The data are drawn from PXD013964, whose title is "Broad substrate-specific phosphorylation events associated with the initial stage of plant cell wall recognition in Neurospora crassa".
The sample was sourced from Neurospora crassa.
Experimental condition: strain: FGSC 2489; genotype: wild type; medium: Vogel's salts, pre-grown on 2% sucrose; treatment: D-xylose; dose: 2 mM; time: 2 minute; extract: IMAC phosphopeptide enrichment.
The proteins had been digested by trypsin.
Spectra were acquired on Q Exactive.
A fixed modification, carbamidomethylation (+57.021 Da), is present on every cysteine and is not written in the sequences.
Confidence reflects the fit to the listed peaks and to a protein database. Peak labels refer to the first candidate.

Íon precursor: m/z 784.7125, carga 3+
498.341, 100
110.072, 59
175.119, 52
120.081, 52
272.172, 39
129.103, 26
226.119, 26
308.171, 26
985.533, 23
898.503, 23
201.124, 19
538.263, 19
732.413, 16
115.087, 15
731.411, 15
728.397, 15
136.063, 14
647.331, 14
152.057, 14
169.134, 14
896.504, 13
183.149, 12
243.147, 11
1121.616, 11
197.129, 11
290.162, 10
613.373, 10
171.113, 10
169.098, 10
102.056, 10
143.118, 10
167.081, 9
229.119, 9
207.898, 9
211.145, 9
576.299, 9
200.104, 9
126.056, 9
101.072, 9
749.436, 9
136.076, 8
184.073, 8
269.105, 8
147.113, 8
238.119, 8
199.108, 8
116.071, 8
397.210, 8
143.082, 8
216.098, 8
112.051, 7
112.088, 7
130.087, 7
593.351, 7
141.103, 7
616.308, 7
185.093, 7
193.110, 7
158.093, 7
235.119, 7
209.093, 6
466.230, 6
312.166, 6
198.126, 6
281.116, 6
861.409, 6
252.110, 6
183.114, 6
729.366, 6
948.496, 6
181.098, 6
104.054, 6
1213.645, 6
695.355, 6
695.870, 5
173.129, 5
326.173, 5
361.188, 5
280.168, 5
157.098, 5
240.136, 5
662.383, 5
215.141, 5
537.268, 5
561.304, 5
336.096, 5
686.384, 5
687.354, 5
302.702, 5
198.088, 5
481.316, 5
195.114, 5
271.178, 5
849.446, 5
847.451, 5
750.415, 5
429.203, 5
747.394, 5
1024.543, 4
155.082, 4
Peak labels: 175.12 (y1 +R), 498.34 (y4 +PLI), 613.37 (y5 +D), 728.40 (y6 +D), 898.50 (y8 +GL), 985.53 (y9 +S), 1213.65 (y11 +DL), 243.15 (b2 +NK), 158.09 (y1-17), 271.18 (y2-17), 481.32 (y4-17), 226.12 (b2-17), 312.17 (b3-98), 429.20 (b8-98^2+), 326.17 (internal-DPL), 336.10 (internal-AS[Phospho]P), 397.21 (internal-PALD), 112.09 (imm(R-17))
Possible identities:
- NKS[Phospho]PLAS[Phospho]PALDLSGLDDPLIR (high, 99%)
Chemical formula: C96H164N26O38P2
Monoisotopic mass: 2351.1175 Da
Cleavages seen: 8 of 20
Protein: LIM zinc-binding domain-containing protein (NCU06668, Q1K6Y8)
Organism: Neurospora crassa
Measured neutral mass: 2351.116 Da
Residues whose order the peaks leave open: N1-K2, S3-L10, D11-L12, G14-L15, P18-I20